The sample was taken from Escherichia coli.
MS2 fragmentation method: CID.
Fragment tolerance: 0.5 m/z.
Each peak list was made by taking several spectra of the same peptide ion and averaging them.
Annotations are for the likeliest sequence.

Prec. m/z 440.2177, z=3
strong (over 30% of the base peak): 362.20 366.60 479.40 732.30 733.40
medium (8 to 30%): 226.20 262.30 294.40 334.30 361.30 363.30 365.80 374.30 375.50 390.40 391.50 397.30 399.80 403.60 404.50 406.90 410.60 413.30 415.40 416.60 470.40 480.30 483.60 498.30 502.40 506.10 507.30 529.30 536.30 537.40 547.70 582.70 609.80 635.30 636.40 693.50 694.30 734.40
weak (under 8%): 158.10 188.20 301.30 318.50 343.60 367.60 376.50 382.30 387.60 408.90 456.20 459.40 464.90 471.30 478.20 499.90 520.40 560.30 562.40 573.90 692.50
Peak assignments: 479.40 (y8++) | 732.30 (y6) | 362.20 (b3) | 733.40 (y6 M+1) | 366.60 (y6++) | 506.10 (y4) | 262.30 (y2) | 363.30 (b3 M+1) | 547.70 (y9++) | 635.30 (y5) | 294.40 (b5++) | 529.30 (b9++) | 158.10 (y1-NH3) | 464.90 (b8++) | 318.50 (y5++) | 459.40 (b4)
Match: Q[-17.0265]LHPKPEDESR (confident, 99%)
PTMs: cyclisation to pyroglutamate on Q1 | Molecular formula: C56H87N17O20 | Cleavages seen: 8 of 10 | Protein match: Putative membrane protein IgaA homolog (yrfF, P45800) | Residues: 457-467 | Order not fixed by the main ion series: Q1-L2, S10-R11